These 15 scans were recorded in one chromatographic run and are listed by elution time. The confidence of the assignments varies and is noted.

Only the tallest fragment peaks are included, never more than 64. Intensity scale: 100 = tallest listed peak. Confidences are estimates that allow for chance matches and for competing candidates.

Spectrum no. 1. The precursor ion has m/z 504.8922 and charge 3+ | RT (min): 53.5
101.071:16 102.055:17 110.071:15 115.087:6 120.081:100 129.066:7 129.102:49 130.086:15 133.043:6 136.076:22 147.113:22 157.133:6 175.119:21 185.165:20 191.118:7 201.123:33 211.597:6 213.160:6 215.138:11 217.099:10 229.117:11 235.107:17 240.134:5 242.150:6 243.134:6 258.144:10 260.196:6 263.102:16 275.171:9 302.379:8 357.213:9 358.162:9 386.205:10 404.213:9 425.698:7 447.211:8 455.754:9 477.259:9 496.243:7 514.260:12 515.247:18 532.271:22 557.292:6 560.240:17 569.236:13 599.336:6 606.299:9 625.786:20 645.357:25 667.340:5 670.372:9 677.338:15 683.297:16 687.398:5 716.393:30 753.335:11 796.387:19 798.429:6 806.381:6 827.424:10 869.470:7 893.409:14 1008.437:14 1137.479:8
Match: FDIEDSEAEC(pam)RK
Certainty: more likely than not
Marked peaks: 102.055: immonium E, 120.081: immonium F, 129.102: y1-H2O, 130.086: y1-NH3, 147.113: y1, 235.107: a2, 263.102: b2, 358.162: int(DIE), 447.211: y7++, 477.259: y3, 560.240: y9-H2O++, 606.299: y4, 625.786: y10++, 677.338: y5, 683.297: y11++, 806.381: y6, 893.409: y7, 1008.437: y8, 1137.479: y9

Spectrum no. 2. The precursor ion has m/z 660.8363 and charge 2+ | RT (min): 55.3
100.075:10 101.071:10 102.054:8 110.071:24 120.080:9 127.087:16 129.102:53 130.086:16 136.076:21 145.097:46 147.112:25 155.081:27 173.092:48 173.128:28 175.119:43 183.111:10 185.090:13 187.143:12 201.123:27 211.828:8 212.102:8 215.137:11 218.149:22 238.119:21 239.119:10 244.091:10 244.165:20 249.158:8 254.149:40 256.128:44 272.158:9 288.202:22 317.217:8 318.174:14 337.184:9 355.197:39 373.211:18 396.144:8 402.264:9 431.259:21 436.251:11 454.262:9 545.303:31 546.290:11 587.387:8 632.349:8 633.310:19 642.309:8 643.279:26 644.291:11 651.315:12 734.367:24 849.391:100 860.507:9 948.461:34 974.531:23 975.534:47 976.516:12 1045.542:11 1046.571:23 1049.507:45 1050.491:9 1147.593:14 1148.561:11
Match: ATVTVN(deam)TSDLGNK
Certainty: almost certain
Marked peaks: 129.102: y1-H2O, 130.086: y1-NH3, 145.097: a2, 147.112: y1, 155.081: b2-H2O, 173.092: b2, 173.128: int(TV-CO), 183.111: int(TV-H2O), 201.123: int(TV), 244.165: a3, 254.149: b3-H2O, 272.158: b3, 318.174: y3, 355.197: b4-H2O, 373.211: b4, 431.259: y4, 454.262: b5-H2O, 546.290: y5, 633.310: y6, 734.367: y7, 849.391: y8, 948.461: y9, 1049.507: y10, 1148.561: y11

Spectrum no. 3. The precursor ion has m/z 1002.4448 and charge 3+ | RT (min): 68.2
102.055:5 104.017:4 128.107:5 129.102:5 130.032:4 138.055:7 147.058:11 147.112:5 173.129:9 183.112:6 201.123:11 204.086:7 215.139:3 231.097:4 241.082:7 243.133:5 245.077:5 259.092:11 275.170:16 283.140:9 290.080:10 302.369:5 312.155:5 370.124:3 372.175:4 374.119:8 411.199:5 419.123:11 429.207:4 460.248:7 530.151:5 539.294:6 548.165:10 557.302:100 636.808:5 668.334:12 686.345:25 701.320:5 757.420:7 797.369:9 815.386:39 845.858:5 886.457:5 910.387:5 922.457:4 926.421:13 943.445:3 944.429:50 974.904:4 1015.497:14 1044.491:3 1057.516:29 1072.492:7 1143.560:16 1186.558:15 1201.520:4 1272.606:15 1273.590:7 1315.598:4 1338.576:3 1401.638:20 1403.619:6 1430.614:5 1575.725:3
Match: VTEGTIREEQEEC(pam)DEELEEEPGQGAK
Certainty: highly likely
Marked peaks: 102.055: immonium E, 129.102: y1-H2O, 147.112: y1, 173.129: a2, 183.112: b2-H2O, 201.123: b2, 215.139: int(TI), 231.097: int(TE), 241.082: int(EE-H2O), 243.133: int(EL), 245.077: int(DE), 259.092: int(EE), 275.170: y3, 283.140: int(PGQ), 290.080: int(C(pam)D), 312.155: b3-H2O, 372.175: int(EEL), 374.119: int(DEE), 411.199: int(PGQGA), 419.123: int(EC(pam)D), 460.248: y5, 548.165: int(EEC(pam)D), 557.302: y6, 636.808: b11++, 668.334: y7-H2O, 686.345: y7, 701.320: b12++, 757.420: b7, 797.369: y8-H2O, 815.386: y8, 845.858: b14++, 886.457: b8, 910.387: b15++, 926.421: y9-H2O, 944.429: y9, 974.904: b16++, 1015.497: b9, 1057.516: y10, 1143.560: b10, 1186.558: y11, 1272.606: b11, 1273.590: b11 isotope, 1315.598: y12, 1338.576: y23++, 1401.638: b12, 1430.614: y13

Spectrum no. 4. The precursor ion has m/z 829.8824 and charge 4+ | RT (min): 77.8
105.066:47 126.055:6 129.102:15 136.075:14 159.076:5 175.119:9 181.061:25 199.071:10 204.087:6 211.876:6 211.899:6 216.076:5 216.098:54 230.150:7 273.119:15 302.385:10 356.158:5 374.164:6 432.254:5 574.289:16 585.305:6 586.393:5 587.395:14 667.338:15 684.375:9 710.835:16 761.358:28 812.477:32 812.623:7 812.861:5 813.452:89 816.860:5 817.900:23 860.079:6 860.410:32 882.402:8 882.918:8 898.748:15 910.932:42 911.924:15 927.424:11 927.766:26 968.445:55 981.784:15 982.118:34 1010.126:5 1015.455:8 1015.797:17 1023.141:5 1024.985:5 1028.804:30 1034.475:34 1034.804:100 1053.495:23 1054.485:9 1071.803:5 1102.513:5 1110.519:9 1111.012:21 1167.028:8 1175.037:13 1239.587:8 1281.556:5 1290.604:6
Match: SQGTYSDTKENGIN(deam)GELTSADRETAEEVSAR
Certainty: highly likely
Marked peaks: 136.075: immonium Y, 159.076: int(GT), 175.119: y1, 199.071: b2-NH3, 216.098: b2, 230.150: int(TK), 273.119: b3, 356.158: b4-H2O, 374.164: b4, 432.254: y4, 574.289: y10++, 710.835: y13++, 817.900: y15++, 860.079: y24+++, 910.932: y17++, 927.424: y26+++, 927.766: y26+++ isotope, 981.784: y27+++, 982.118: y27+++ isotope, 1015.455: y28+++, 1015.797: y28+++ isotope, 1024.985: y19++, 1034.475: y29+++, 1034.804: y29+++ isotope, 1053.495: y20++, 1110.519: y21++, 1111.012: y21++ isotope, 1175.037: y22++

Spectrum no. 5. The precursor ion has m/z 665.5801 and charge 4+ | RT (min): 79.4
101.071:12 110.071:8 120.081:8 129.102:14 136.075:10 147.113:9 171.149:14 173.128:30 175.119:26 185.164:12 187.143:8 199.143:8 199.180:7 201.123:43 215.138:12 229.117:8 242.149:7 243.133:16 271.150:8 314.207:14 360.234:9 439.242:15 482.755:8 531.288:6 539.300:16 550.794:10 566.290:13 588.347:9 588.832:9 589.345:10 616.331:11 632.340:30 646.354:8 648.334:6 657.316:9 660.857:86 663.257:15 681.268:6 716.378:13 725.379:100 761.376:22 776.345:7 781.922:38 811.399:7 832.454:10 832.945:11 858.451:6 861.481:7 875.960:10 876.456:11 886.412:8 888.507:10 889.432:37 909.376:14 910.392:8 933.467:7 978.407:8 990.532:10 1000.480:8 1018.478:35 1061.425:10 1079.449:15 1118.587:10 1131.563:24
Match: RNS(ph)VGSLDSTIEGSVISSPRPHQR
Certainty: highly likely
Close rivals: RNSVGS(ph)LDSTIEGSVISSPRPHQR (less likely)
Marked peaks (best match): 101.071: immonium Q, 110.071: immonium H, 173.128: int(SL-CO), 175.119: y1, 187.143: int(TI-CO), 201.123: int(SL), 215.138: int(TI), 229.117: int(LD), 243.133: int(IE), 271.150: b2, 439.242: y7++, 482.755: y8++, 539.300: y9++, 588.832: y10++, 616.331: int(PRPHQ), 632.340: y11++, 660.857: y12++, 663.257: b6-H2O, 681.268: b6, 716.378: y13-H2O++, 725.379: y13++, 776.345: b7-H2O, 781.922: y14++, 811.399: b8-H3PO4, 832.454: y15++, 832.945: y15++ isotope, 875.960: y16++, 876.456: y16++ isotope, 909.376: b8, 910.392: b8 isotope, 933.467: y17++, 978.407: b9-H2O, 1079.449: b10-H2O

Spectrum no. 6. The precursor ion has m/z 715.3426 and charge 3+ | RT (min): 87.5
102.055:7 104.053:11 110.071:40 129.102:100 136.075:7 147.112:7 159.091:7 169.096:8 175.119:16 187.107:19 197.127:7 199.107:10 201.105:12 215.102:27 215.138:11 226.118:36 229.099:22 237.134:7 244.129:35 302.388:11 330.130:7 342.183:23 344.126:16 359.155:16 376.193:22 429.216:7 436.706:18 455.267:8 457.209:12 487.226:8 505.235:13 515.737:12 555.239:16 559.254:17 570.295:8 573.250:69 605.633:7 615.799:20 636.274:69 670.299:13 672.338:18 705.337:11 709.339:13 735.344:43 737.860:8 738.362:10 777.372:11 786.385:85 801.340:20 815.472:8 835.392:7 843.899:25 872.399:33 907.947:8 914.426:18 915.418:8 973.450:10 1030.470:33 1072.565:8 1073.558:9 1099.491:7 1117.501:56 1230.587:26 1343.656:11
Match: (fo)-SVDKDPMLLSGTHVMEGSGR
Certainty: more likely than not
Close rivals: S(fo)VDKDPMLLSGTHVMEGSGR (less likely)
Marked peaks (best match): 102.055: immonium E, 104.053: immonium M, 110.071: immonium H, 175.119: y1, 187.107: a2, 201.105: int(PM-CO), 215.102: b2, 229.099: int(PM), 237.134: int(HV), 244.129: int(DK), 330.130: b3, 342.183: int(PML), 344.126: int(DPM), 359.155: int(DKD), 376.193: y4, 436.706: y8++, 455.267: int(PMLL), 457.209: int(DPML), 487.226: y9++, 505.235: y5, 515.737: y10++, 555.239: b5-H2O, 559.254: y11++, 573.250: b5, 605.633: y17+++, 615.799: y12++, 636.274: y6, 670.299: b6, 672.338: y13++, 705.337: b13++, 709.339: p-H2O+++, 735.344: y7, 737.860: y14++, 738.362: y14++ isotope, 777.372: y15-H2O++, 786.385: y15++, 801.340: b7, 835.392: y16-NH3++, 843.899: y16++, 872.399: y8, 907.947: y17++, 914.426: b8, 915.418: b8 isotope, 973.450: y9, 1030.470: y10, 1099.491: y11-H2O, 1117.501: y11, 1230.587: y12

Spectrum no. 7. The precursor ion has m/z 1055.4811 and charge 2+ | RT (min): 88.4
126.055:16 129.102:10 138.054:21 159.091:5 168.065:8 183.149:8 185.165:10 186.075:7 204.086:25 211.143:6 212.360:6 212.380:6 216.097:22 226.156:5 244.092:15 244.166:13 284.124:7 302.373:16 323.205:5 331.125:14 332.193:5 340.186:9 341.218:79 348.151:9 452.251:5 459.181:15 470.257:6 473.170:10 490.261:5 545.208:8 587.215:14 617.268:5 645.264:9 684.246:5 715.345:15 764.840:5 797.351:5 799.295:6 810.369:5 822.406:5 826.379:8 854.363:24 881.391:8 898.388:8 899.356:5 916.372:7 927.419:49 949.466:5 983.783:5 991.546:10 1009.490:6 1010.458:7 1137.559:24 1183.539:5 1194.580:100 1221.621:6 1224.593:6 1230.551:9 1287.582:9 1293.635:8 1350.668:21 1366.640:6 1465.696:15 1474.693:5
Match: SQDQWDGVGPLPDC(pam)AEPPK
Certainty: more likely than not
Marked peaks: 129.102: y1-H2O, 159.091: immonium W, 183.149: int(PL-CO), 211.143: int(PL), 216.097: b2, 226.156: y2-H2O, 244.092: int(QD), 244.166: y2, 323.205: y3-H2O, 331.125: b3, 341.218: y3, 452.251: y4-H2O, 459.181: b4, 470.257: y4, 587.215: int(PDC(pam)AE), 617.268: a5, 645.264: b5, 715.345: y6, 799.295: b7-H2O, 826.379: y15++, 899.356: b8-NH3, 916.372: b8, 927.419: y8, 1137.559: y10, 1183.539: b11, 1194.580: y11, 1293.635: y12, 1350.668: y13, 1465.696: y14

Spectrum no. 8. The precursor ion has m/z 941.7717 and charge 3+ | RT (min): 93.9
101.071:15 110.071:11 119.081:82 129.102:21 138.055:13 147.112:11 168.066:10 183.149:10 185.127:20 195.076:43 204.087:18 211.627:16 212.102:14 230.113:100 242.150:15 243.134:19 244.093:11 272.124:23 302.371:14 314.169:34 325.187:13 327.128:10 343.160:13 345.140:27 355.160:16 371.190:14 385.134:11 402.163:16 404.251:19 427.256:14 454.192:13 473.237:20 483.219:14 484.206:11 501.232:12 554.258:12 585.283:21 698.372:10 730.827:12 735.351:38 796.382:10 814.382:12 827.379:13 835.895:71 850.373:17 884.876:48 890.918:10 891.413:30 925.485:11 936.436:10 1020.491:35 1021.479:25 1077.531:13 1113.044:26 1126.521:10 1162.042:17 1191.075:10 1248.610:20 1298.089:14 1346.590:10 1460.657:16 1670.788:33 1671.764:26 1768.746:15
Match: TQDGVALEIQPLNS(ph)QEGLDSEDKEK
Certainty: highly likely
Marked peaks: 101.071: immonium Q, 129.102: y1-H2O, 147.112: y1, 185.127: int(AL), 212.102: b2-H2O, 230.113: b2, 242.150: int(IQ), 243.134: int(LE), 244.093: int(QD), 272.124: int(DGV), 314.169: int(ALE), 325.187: int(PLN), 327.128: b3-H2O, 343.160: int(DGVA), 345.140: b3, 371.190: int(EIQ), 385.134: b4-NH3, 402.163: b4, 404.251: y3, 427.256: int(ALEI), 473.237: y8-H2O++, 483.219: b5-H2O, 484.206: b5-NH3, 501.232: b5, 554.258: b6-H2O, 730.827: y13-H3PO4++, 735.351: y6, 796.382: b8-H2O, 814.382: b8, 835.895: y15-H3PO4++, 850.373: y7, 884.876: y15++, 1020.491: y9, 1021.479: y9 isotope, 1077.531: y19-H3PO4++, 1113.044: y20-H3PO4++, 1126.521: y19++, 1162.042: y20++, 1191.075: y22-H3PO4++, 1248.610: b12-NH3, 1346.590: y12-H3PO4, 1460.657: y13-H3PO4, 1670.788: y15-H3PO4, 1671.764: y15-H3PO4 isotope, 1768.746: y15

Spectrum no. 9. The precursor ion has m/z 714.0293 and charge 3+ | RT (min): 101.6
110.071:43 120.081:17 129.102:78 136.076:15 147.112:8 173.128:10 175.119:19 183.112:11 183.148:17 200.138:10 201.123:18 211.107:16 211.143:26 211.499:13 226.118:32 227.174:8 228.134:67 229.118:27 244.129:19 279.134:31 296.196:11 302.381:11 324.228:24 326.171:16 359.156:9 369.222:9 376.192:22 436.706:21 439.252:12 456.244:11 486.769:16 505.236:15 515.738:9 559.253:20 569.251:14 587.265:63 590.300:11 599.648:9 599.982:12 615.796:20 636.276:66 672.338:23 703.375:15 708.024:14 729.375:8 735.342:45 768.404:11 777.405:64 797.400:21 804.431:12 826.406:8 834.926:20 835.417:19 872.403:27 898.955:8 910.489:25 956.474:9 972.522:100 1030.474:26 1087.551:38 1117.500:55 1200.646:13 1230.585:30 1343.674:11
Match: (fo)-SLDKDPLLLSGTHVMEGSGR
Certainty: more likely than not
Close rivals: S(fo)LDKDPLLLSGTHVMEGSGR (less likely)
Marked peaks (best match): 110.071: immonium H, 175.119: y1, 183.148: int(PL-CO), 201.123: a2, 211.107: b2-H2O, 211.143: int(PL), 227.174: int(LL), 229.118: b2, 244.129: int(DK), 324.228: int(PLL), 326.171: int(DPL), 359.156: int(DKD), 376.192: y4, 436.706: y8++, 439.252: int(DPLL), 505.236: y5, 515.738: y10++, 559.253: y11++, 569.251: b5-H2O, 587.265: b5, 599.648: y17+++, 599.982: y17+++ isotope, 615.796: y12++, 636.276: y6, 672.338: y13++, 703.375: b13++, 708.024: p-H2O+++, 735.342: y7, 768.404: y15-H2O++, 777.405: y15++, 797.400: b7, 826.406: y16-NH3++, 834.926: y16++, 835.417: y16++ isotope, 872.403: y8, 910.489: b8, 956.474: y18++, 1030.474: y10, 1117.500: y11, 1230.585: y12, 1343.674: y13

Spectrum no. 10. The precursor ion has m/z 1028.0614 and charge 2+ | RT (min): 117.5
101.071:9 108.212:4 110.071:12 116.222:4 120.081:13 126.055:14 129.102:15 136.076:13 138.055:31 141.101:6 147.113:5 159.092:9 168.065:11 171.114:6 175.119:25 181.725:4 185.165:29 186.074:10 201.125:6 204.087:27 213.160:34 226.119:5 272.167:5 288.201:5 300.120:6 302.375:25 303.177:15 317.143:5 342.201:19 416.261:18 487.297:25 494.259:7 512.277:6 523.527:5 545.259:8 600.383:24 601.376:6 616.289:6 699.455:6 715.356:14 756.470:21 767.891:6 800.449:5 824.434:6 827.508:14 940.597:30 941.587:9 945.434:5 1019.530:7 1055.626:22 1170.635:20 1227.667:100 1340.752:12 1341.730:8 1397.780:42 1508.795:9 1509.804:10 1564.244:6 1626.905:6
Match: VIESTQGLGN(deam)DLAGVLALQR
Certainty: almost certain
Marked peaks: 101.071: immonium Q, 171.114: int(GL), 175.119: y1, 185.165: a2, 213.160: b2, 303.177: y2, 317.143: int(STQ), 342.201: b3, 416.261: y3, 487.297: y4, 512.277: b5-H2O, 600.383: y5, 601.376: y5 isotope, 699.455: y6, 715.356: b7, 756.470: y7, 827.508: y8, 940.597: y9, 941.587: y9 isotope, 1019.530: p-NH3++, 1055.626: y10, 1170.635: y11, 1227.667: y12, 1340.752: y13, 1397.780: y14, 1508.795: y15-NH3, 1509.804: y15-NH3 isotope

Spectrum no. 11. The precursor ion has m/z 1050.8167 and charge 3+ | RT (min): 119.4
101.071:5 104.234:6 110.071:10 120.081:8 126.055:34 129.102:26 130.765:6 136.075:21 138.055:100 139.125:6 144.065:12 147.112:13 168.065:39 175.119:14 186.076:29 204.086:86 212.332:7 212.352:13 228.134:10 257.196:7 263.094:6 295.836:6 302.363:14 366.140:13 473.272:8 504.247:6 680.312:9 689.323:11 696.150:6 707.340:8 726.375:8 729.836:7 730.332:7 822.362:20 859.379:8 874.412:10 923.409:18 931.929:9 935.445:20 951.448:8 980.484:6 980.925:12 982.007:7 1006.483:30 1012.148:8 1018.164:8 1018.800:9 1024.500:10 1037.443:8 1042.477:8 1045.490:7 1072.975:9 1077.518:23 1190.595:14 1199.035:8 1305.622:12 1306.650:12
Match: KKSEPSS(ph)PDHGSSAIEQDLAALDAEMTQK
Certainty: about even
Close rivals: KKSEPS(ph)SPDHGSSAIEQDLAALDAEMTQK (less likely); KKSEPSSPDHGS(ph)SAIEQDLAALDAEMTQK (less likely); KKSEPSSPDHGSS(ph)AIEQDLAALDAEMTQK (less likely)
Marked peaks (best match): 101.071: immonium Q, 110.071: immonium H, 129.102: b2++, 147.112: y1, 228.134: b4-H2O++, 257.196: b2, 473.272: b4, 689.323: y6-H2O, 707.340: y6, 726.375: b7-H3PO4, 822.362: y7, 859.379: b16++, 874.412: b17-H3PO4++, 923.409: b17++, 931.929: b18-H3PO4++, 935.445: y8, 980.484: y19-H2O++, 980.925: b18++, 1006.483: y9, 1018.164: p-H3PO4+++, 1037.443: b19++, 1072.975: b20++, 1077.518: y10, 1190.595: y11, 1305.622: y12

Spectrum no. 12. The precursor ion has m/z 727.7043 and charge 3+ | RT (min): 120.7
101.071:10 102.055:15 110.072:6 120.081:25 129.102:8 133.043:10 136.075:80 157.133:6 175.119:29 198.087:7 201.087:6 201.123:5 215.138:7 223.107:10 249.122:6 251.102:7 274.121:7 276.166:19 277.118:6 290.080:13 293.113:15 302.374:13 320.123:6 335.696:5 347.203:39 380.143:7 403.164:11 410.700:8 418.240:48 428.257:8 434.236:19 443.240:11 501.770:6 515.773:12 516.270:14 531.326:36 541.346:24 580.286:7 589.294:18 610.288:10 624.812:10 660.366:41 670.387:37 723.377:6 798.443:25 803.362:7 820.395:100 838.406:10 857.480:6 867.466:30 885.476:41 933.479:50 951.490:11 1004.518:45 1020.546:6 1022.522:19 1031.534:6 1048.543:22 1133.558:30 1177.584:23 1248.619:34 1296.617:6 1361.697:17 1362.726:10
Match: RVATLEQSYEALC(cam)ELAATR
Certainty: almost certain
Marked peaks: 101.071: immonium Q, 102.055: immonium E, 120.081: b2-NH3++, 133.043: immonium C(cam), 136.075: immonium Y, 175.119: y1, 201.087: int(EA), 215.138: int(TL), 223.107: int(SY-CO), 251.102: int(SY), 274.121: int(LC(cam)), 276.166: y2, 290.080: int(C(cam)E), 293.113: int(YE), 335.696: b6++, 347.203: y3, 380.143: int(SYE), 403.164: int(LC(cam)E), 410.700: y7++, 418.240: y4, 428.257: b4, 434.236: b8-H2O++, 443.240: b8++, 515.773: b9-H2O++, 516.270: b9-H2O++ isotope, 531.326: y5, 541.346: b5, 580.286: b10-H2O++, 589.294: b10++, 624.812: b11++, 660.366: y6, 670.387: b6, 798.443: b7, 803.362: y7-NH3, 820.395: y7, 857.480: a8, 867.466: b8-H2O, 885.476: b8, 933.479: y8, 1004.518: y9, 1020.546: a9, 1048.543: b9, 1133.558: y10, 1177.584: b10, 1248.619: b11, 1296.617: y11, 1361.697: b12

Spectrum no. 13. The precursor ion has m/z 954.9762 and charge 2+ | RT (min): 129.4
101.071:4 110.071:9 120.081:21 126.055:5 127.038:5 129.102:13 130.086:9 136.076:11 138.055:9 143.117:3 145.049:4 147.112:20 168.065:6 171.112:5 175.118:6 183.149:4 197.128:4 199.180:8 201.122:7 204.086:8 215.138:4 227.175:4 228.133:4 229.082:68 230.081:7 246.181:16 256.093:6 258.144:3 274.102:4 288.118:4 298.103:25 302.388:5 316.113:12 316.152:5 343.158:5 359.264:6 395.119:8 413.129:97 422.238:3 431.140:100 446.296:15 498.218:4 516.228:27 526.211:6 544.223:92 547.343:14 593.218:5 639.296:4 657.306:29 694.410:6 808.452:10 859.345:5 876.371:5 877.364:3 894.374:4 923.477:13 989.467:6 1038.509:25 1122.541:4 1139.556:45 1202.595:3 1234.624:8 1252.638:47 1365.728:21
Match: (fo)-EASDIILTDDNFTSIVK
Certainty: highly likely
Marked peaks: 120.081: immonium F, 129.102: y1-H2O, 130.086: y1-NH3, 147.112: y1, 197.128: int(LT-H2O), 199.180: int(II-CO), 201.122: int(SI), 215.138: int(LT), 227.175: int(II), 229.082: b2, 230.081: int(DN), 246.181: y2, 256.093: int(ASD-H2O), 274.102: int(ASD), 288.118: a3, 298.103: b3-H2O, 316.113: b3, 316.152: int(SDI), 359.264: y3, 413.129: b4-H2O, 431.140: b4, 446.296: y4, 516.228: a5, 526.211: b5-H2O, 544.223: b5, 547.343: y5, 639.296: b6-H2O, 657.306: b6, 694.410: y6, 808.452: y7, 923.477: y8, 1038.509: y9, 1139.556: y10, 1234.624: y11-H2O, 1252.638: y11, 1365.728: y12

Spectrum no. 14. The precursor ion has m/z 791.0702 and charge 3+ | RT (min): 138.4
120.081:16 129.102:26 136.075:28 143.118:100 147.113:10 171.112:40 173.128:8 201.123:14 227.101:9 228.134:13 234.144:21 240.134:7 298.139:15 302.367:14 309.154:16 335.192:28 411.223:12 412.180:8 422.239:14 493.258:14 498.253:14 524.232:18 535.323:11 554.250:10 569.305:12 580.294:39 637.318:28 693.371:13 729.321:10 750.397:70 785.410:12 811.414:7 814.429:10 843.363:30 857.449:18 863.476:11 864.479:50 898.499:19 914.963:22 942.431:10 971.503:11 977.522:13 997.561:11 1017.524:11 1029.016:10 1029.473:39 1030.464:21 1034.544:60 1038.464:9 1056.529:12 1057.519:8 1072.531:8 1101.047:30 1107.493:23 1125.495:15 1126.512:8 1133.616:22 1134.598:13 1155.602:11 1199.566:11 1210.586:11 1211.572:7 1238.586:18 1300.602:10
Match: GLGSDLDSSLASLVGNLGISGTTSK, carrying a sodium ion in place of a proton (+21.982 Da) at an undetermined site
Certainty: highly likely
Marked peaks: 129.102: y1-H2O, 143.118: a2, 147.113: y1, 171.112: b2, 173.128: int(SL-CO), 201.123: int(SL), 228.134: b3, 234.144: y2, 335.192: y3, 412.180: b5-H2O, 493.258: y5, 580.294: y6, 693.371: y7, 750.397: y8, 863.476: y9, 914.963: y19++, 971.503: y20++, 977.522: y10, 1017.524: y11-NH3, 1029.016: y21++, 1034.544: y11, 1038.464: b11, 1072.531: y22++, 1101.047: y23++, 1107.493: b12-H2O, 1125.495: b12, 1126.512: b12 isotope, 1133.616: y12, 1210.586: a13, 1211.572: a13 isotope, 1238.586: b13

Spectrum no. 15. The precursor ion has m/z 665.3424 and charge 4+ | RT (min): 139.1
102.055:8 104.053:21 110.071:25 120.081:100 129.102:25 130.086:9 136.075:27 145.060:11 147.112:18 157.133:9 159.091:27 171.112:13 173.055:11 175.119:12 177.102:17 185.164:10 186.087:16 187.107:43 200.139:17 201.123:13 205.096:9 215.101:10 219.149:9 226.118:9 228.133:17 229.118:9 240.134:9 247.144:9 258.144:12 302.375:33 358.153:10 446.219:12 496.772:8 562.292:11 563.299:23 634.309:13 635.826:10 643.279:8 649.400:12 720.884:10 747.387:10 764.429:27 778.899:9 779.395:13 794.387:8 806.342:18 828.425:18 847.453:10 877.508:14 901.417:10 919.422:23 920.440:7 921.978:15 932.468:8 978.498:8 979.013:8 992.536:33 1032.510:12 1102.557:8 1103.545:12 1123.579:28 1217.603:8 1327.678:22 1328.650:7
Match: N(deam)GIGYHYILANLGFMDIDLNKFK via the M+1 peak
Certainty: highly likely
Marked peaks: 104.053: immonium M, 110.071: immonium H, 120.081: immonium F, 129.102: y1-H2O, 130.086: y1-NH3, 136.075: immonium Y, 145.060: a2, 147.112: y1, 171.112: int(GI), 173.055: b2, 177.102: int(GF-CO), 186.087: int(AN), 200.139: int(NL-CO), 201.123: int(DI-CO), 205.096: int(GF), 228.133: int(NL), 229.118: int(DI), 258.144: a3, 358.153: int(GYH), 496.772: y8++, 562.292: y9++, 635.826: y10++, 643.279: b6, 649.400: y5, 720.884: y12++, 764.429: y6, 806.342: b7, 877.508: y7, 901.417: b8-H2O, 919.422: b8, 920.440: b8 isotope, 992.536: y8, 1032.510: b9, 1103.545: b10, 1123.579: y9, 1327.678: y11

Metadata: The study covers Mus musculus and Rattus norvegicus. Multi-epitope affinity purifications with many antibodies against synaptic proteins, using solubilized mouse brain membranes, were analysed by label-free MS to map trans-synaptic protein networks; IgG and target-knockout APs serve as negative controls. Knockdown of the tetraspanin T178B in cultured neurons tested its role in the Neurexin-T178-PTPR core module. Recorded for this sample: material: brain membrane fraction; treatment: none (input membranes); method: Q Exactive HF-X, HCD top25. Proteolysis was carried out with trypsin. The technique used to fragment the peptides was HCD.